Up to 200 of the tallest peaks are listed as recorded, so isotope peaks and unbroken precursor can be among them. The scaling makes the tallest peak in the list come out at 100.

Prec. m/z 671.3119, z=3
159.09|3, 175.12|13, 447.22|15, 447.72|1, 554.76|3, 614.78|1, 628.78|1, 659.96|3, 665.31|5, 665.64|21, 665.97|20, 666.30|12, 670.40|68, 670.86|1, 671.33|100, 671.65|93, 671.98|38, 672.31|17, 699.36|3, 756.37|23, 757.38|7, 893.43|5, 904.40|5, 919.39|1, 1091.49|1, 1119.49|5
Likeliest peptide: WNFRGQDNTHGNSVSHR
Chance of being right: 0.90
Other candidates: none in contention
Modifications: none
Share of listed intensity explained: 30%
From protein: Large ribosomal subunit protein uL3 (rplC, Q88QN5)
Protein positions: 125-141
Protein's organism: Pseudomonas putida
Observed mass: 2010.914 Da
What each peak is:
mz,ion
756.37,y7
665.64,precursor-NH3³⁺
665.97,precursor-NH3³⁺ iso1
447.22,y8²⁺
175.12,y1
666.30,precursor-NH3³⁺ iso2
757.38,y7 iso1
893.43,y8
1119.49,b9
904.40,b7
665.31,precursor-H2O³⁺
554.76,y10²⁺
159.09,immonium W
628.78,b10²⁺
447.72,y8²⁺ iso1
1091.49,y10-NH3

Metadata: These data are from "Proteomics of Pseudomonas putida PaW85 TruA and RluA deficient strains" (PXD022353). Origin (species): Pseudomonas putida KT2440. Recorded for this sample: strain: PaW85 (KT2440 isogenic); material: whole cells; genotype: truA deletion; medium: M9 glucose + casamino acids; time: mid-log phase. The sample was digested using trypsin. Note that the instrument was LTQ Orbitrap XL.